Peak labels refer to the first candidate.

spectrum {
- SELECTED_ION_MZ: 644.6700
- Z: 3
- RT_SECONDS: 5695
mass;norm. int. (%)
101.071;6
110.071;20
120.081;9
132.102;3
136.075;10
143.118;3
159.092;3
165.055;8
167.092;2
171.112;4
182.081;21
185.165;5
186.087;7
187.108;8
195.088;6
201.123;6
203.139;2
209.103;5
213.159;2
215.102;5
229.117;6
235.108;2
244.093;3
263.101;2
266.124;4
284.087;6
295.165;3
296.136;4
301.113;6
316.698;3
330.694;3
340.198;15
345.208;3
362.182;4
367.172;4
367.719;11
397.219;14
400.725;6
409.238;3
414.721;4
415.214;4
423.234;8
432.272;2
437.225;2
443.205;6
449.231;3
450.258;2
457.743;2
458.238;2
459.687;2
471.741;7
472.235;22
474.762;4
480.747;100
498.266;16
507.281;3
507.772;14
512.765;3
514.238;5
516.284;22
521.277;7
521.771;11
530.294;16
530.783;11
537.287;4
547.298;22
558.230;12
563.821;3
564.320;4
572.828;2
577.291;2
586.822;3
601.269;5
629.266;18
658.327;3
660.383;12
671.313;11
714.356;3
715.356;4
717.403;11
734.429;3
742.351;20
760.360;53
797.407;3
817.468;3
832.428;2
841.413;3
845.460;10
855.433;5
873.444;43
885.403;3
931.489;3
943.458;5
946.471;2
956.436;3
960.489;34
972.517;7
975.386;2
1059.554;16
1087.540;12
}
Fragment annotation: {"y1+": 132.102, "y2+": 203.139, "y3+": 340.198, "y4+": 397.219, "y5+": 498.266, "y7+": 760.360, "y8+": 873.444, "y8++": 437.225, "y9+": 972.517, "y10+": 1087.540, "b3+": 432.272, "b4+": 547.298, "b5+": 660.383, "b5++": 330.694, "b6+": 717.403, "b7+": 845.460, "b7++": 423.234, "b8+": 960.489, "b8++": 480.747, "b9+": 1059.554, "b10++": 586.822, "y7-H2O+": 742.351, "y8-H2O+": 855.433, "b7-NH3++": 414.721, "b8-NH3+": 943.458, "b8-H2O++": 471.741, "b8-NH3++": 472.235, "b9-H2O++": 521.277, "b9-NH3++": 521.771, "a7+": 817.468, "internal LG-CO": 143.118, "internal GH-CO": 167.092, "internal LG": 171.112, "internal VI-CO": 185.165, "internal GQ": 186.087, "internal DV-CO": 187.108, "internal GH": 195.088, "internal DL-CO": 201.123, "internal HA": 209.103, "internal VI": 213.159, "internal DV": 215.102, "internal DL": 229.117, "internal FD-CO": 235.108, "internal QD": 244.093, "internal FD": 263.101, "internal GHA": 266.124, "internal TGH": 296.136, "internal GQD": 301.113, "internal TGHA": 367.172, "internal FTGH": 443.205, "Imm-Q": 101.071, "Imm-H": 110.071, "Imm-F": 120.081}
First choice: RKFDLGQDVIDFTGHAL (confident)
Modified residues: none
Elemental formula: C87H134N24O26
Mass error: -1.0 ppm
Measured neutral mass: 1930.988 Da
Residues the ladder does not order: R1-F3, D11-F12

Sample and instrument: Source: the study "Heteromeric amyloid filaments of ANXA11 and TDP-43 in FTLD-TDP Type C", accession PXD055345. Sample: Homo sapiens. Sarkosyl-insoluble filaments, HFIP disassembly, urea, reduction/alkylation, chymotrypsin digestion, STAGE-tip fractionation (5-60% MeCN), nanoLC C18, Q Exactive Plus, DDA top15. Experimental condition: material: prefrontal cortex, sarkosyl-insoluble filament extract; clinical group: FTLD-TDP type C; extract: sarkosyl-insoluble, chymotrypsin digest; fraction: 1. Cleavage enzyme: chymotrypsin. Instrument: Q Exactive Plus (fragmentation by HCD).